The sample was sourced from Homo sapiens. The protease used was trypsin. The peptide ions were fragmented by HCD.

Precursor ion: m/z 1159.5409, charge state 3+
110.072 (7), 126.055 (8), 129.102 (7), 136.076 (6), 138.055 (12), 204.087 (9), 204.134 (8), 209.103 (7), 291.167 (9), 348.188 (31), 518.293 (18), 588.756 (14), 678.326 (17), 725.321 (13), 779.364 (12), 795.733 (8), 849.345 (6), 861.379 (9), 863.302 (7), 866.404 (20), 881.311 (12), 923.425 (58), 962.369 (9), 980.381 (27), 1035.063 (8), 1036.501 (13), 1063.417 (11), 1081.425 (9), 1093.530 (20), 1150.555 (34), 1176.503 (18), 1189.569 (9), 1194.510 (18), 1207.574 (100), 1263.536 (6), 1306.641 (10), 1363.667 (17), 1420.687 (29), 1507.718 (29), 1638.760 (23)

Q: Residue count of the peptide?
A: It has 38 residues.

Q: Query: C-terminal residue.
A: Lysine, i.e. K.

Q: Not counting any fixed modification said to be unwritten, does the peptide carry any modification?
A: Yes; carbamidomethylation on C5 and carbamidomethylation on C32.

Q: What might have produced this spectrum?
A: MSGEC[+57.0215]TSQVTISSVGGSAVMSGGVGGGLGSTC[+57.0215]GLGSGK, very likely, 90%

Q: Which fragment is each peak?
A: 1207.57 y14, 923.43 y10, 1150.56 y13, 348.19 y4, 1507.72 y18, 1420.69 y17, 980.38 b9, 1638.76 y19, 1093.53 y12, 866.40 y9, 1176.50 b11-H2O, 518.29 y6, 1194.51 b11, 1363.67 y16, 678.33 y7, 1036.50 y11, 881.31 b8, 1063.42 b10-H2O, 1306.64 y15, 962.37 b9-H2O, 291.17 y3, 1081.43 b10, 1189.57 y14-H2O, 204.13 y2, 863.30 b8-H2O, 129.10 y1-H2O, 1263.54 b12-H2O

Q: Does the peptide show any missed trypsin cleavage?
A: None present.

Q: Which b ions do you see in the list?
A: b8, b9, b10 and b11.

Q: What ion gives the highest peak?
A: That's y14 at m/z 1207.574, in other words the last 14 residues (GGGLGSTCGLGSGK), charge 1+.

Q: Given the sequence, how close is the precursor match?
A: By calculation the m/z is 1159.5302, which means an error of +9.2 ppm.